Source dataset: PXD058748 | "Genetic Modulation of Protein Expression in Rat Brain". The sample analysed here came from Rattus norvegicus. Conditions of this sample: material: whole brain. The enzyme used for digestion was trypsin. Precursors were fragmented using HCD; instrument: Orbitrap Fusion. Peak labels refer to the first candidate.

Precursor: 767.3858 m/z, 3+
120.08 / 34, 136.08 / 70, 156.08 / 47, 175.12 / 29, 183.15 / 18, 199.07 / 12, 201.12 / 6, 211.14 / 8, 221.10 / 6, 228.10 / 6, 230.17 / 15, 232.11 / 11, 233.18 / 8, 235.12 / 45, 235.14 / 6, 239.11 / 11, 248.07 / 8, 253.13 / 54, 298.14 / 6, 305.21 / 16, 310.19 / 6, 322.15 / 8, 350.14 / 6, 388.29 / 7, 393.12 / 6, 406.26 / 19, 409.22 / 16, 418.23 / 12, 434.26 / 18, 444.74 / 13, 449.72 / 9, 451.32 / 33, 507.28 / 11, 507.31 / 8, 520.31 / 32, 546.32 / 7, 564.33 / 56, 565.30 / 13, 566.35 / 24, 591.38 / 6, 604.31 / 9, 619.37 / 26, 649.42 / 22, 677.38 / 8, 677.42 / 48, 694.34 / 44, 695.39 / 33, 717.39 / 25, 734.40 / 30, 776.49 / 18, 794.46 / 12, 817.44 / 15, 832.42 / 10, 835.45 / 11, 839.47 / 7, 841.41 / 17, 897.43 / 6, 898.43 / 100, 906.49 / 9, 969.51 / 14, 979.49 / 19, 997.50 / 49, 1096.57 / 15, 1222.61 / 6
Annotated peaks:
451.32 y(1) +K(+304.21)
566.35 y(2) +D
695.39 y(3) +E
794.46 y(4) +V
434.26 b(1) +(+304.21)-E
565.30 b(2) +M
694.34 b(3) +E
841.41 b(4) +F
898.43 b(5) +G
997.50 b(6) +V
1096.57 b(7) +V
677.38 y(3)-H2O
979.49 b(6)-H2O
406.26 a(1)
969.51 a(6)
120.08 imm F
136.08 imm Y
305.21 tag ion
Candidate sequences:
1. (+304.21)-EMEFGVVYSC(+57.02)VEDK(+304.21) - high, 99%
Elemental formula: C89[13C]14H160N18[15N]4O32S2
Theoretical neutral mass: 2299.1362 Da
Share of listed intensity explained: 42%
Backbone bonds with an ion: 11 of 13
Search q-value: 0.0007
Source protein: Inositol monophosphatase 1 (Impa1, P97697)
Protein positions: 116-129
Precursor neutral mass: 2299.136 Da